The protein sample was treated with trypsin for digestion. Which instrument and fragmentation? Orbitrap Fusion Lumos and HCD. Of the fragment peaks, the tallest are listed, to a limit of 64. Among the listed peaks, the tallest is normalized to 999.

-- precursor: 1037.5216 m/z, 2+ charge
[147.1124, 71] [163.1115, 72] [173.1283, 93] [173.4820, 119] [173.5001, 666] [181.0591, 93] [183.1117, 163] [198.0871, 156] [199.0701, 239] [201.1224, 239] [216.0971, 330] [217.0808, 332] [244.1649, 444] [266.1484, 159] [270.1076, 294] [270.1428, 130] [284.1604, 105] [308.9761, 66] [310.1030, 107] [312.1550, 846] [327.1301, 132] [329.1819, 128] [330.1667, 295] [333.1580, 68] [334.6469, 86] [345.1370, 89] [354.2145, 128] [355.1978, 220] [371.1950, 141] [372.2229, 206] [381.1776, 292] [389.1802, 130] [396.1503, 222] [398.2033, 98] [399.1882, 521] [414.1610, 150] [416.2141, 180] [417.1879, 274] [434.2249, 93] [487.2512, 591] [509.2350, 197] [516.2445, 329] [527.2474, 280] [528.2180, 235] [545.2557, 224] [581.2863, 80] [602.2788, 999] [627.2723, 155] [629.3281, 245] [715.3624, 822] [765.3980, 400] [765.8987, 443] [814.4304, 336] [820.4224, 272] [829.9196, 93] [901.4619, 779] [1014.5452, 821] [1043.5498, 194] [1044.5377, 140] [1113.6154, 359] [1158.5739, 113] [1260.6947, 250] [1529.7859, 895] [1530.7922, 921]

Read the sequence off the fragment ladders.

The precursor has m/z 1037.5216 and charge 2+, which gives a neutral mass of 2073.029 Da.

Stepping through the y ions from the C-terminus, beginning from water plus a proton (19.018):
y1 147.1124: +128.0946 = K
y2 244.1649: +97.0525 = P
y3 372.2229: +128.0580 = Q
y4 487.2512: +115.0283 = D
y5 602.2788: +115.0276 = maybe D
y6 715.3624: +113.0836 = L/I
y7 814.4304: +99.0680 = V
y8 901.4619: +87.0315 = S
y9 1014.5452: +113.0833 = L/I
y10 1113.6154: +99.0702 = V
y11 1260.6947: +147.0793 = F
y? 1529.7859: +269.0912 = residues left unassigned
From the last y ion to the intact peptide (MH+): 544.25 = residues left unassigned

The b series goes from the N-terminus, and its starting value is a proton (1.007):
b2 217.0808: +216.0735 = a gap that may be D + T, or E + S (this step gives no order)
b3 330.1667: +113.0859 = L/I
b5 545.2557: +215.0890 = a gap that may be N + T, or Q + S (this step gives no order)

Partial sequence: [216.0735 Da]L[215.0890 Da][269.0912 Da]FVLSVL[115.0276 Da]DQPK. Mass does not tell L from I, so L stands for either.

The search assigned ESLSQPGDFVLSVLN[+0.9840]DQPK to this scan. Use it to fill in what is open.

216.0735 = ES (calculated 216.075)
215.0890 = SQ (calculated 215.091)
269.0912 = PGD (calculated 269.101)
115.0276 = N[+0.9840] (calculated 115.027)
Calculated mass 2073.027 Da; observed 2073.029 Da.

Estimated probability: 99%
Peak labels: 602.2788 is y5; 1530.7922 is y14 isotope; 1529.7859 is y14; 312.1550 is b3-H2O; 715.3624 is y6; 1014.5452 is y9; 901.4619 is y8; 487.2512 is y4; 399.1882 is b4-H2O; 244.1649 is y2; 765.8987 is y14++ isotope; 765.3980 is y14++; 1113.6154 is y10; 814.4304 is y7; 217.0808 is b2; 216.0971 is int. SQ; 516.2445 is int. PGDFV; 330.1667 is b3; 270.1076 is int. PGD; 527.2474 is b5-H2O; 820.4224 is y15-H2O++; 1260.6947 is y11; 629.3281 is int. PGDFVL; 199.0701 is b2-H2O; 201.1224 is int. SL; 545.2557 is b5; 355.1978 is y3-NH3; 372.2229 is y3; 416.2141 is int. SLSQ; 183.1117 is int. SL-H2O; 198.0871 is int. SQ-H2O; 354.2145 is y3-H2O; 329.1819 is int. LSQ; 173.1283 is int. SL-CO; 147.1124 is y1